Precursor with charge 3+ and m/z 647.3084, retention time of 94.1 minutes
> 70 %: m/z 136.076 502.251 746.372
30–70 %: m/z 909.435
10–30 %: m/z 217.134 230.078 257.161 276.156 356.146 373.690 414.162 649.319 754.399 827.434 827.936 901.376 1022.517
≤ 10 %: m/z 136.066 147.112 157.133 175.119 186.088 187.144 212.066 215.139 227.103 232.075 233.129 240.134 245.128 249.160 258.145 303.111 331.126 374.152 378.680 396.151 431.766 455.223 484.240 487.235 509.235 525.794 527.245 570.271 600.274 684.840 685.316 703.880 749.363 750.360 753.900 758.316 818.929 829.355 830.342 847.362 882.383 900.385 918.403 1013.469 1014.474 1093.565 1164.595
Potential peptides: {"DNTTIAC(cam)AALYPFPEEK": "99%"}
PTMs: carbamidomethylation on C7
Formula: C86H130N20O29S
Calculated mass: 1938.9033 Da
Error: +0.0 ppm
Bonds covered: 11 of 16
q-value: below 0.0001
Measured neutral mass: 1938.903 Da
Matched peaks: immonium Y = 136.076, y1 = 147.112, int. TI-CO = 187.144, b2-H2O = 212.066, int. TI = 215.139, int. PF-CO = 217.134, int. PE = 227.103, b2 = 230.078, int. AC(cam) = 232.075, int. PF = 245.128, y2-H2O = 258.145, y2 = 276.156, int. AC(cam)A = 303.111, b3 = 331.126, int. PEE = 356.146, y6²⁺ = 373.690, int. AC(cam)AA = 374.152, b4-H2O = 414.162, y7²⁺ = 455.223, y4-H2O = 484.240, y4 = 502.251, b5-H2O = 527.245, y5 = 649.319, y6 = 746.372, b7-H2O = 758.316, b8-H2O = 829.355, b8-NH3 = 830.342, b8 = 847.362, b9-H2O = 900.385, b9-NH3 = 901.376, y7 = 909.435, b9 = 918.403, b10-H2O = 1013.469, b10-H2O iso1 = 1014.474, y8 = 1022.517, y9 = 1093.565, y10 = 1164.595

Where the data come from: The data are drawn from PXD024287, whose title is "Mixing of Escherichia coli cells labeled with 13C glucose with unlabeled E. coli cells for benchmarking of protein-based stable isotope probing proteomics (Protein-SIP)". Derived from Escherichia coli. SDT lysis at 95 °C, FASP tryptic digestion; 400 ng peptides on a C18 precolumn and 50 cm PepMap C18 EASY-Spray column, 140 min gradient, Q Exactive Plus, MS1 resolution 70,000. The sample: strain: K-12; material: cell pellet; medium: M9 minimal medium with glucose. Protease: trypsin. The spectra come from Q Exactive Plus, and fragmentation was by HCD.